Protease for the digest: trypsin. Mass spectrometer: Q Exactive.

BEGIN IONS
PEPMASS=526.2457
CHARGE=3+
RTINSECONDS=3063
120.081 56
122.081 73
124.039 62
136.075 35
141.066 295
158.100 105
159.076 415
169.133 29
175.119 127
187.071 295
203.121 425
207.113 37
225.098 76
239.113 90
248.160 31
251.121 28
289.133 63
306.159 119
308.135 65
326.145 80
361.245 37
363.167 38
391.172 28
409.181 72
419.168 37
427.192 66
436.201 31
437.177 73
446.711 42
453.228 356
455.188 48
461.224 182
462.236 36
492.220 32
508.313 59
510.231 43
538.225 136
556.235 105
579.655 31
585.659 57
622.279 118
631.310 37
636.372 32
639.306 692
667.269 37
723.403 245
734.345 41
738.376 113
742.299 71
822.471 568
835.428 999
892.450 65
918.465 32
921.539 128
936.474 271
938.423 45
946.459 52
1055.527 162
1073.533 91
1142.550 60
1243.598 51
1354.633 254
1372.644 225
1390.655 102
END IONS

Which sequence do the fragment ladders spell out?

Taking the precursor at m/z 526.2457 with its charge of 3+, we get a neutral mass of 1575.715 Da.

With water plus a proton (19.018) as the starting point, the y ladder from the C-terminus reads:
y1 175.119: +156.101 = R
y2 306.159: +131.040 = M
y3 453.228: +147.069 = F
y4 639.306: +186.078 = W
y5 738.376: +99.070 = V
y6 835.428: +97.052 = P
y7 936.474: +101.046 = T
y8 1073.533: +137.059 = H
y ion 1390.655: +317.122 = a mass that would fit M + W
From the last y ion to the whole peptide (MH+): 186.07 = a mass that would fit W, or A + D, or E + G

b-ion ladder, read starting at the N-terminus, from a single proton (1.007):
b ion 187.071: +186.064 = a mass that would fit W, or A + D, or E + G
b ion 742.299: +555.228 = a gap of unknown composition
b ion 938.423: +196.124 = a mass that would fit P + V

Combined: [gap 186.064][gap 317.122]HTPVWFMR. These steps give only the mass of each gap.

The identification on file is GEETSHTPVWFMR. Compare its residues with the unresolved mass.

The gap of 186.064 is GE, calculated 186.064.
The gap of 317.122 is ETS, calculated 317.122.
Whole peptide: calculated 1575.714 Da, measured 1575.715.

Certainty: 0.99
Peaks accounted for: 175.119 is y1, 306.159 is y2, 453.228 is y3, 639.306 is y4, 738.376 is y5, 835.428 is y6, 936.474 is y7, 1073.533 is y8, 631.310 is y10²⁺, 1390.655 is y11, 187.071 is b2, 742.299 is b7, 938.423 is b9, 289.133 is y2-NH3, 436.201 is y3-NH3, 622.279 is y4-NH3, 918.465 is y7-H2O, 1055.527 is y8-H2O, 1142.550 is y9-H2O, 1243.598 is y10-H2O, 1372.644 is y11-H2O, 159.076 is a2, 225.098 is int. SH, 239.113 is int. HT, 308.135 is int. TSH-H2O, 326.145 is int. TSH, 427.192 is int. TSHT, 455.188 is int. ETSH, 120.081 is imm F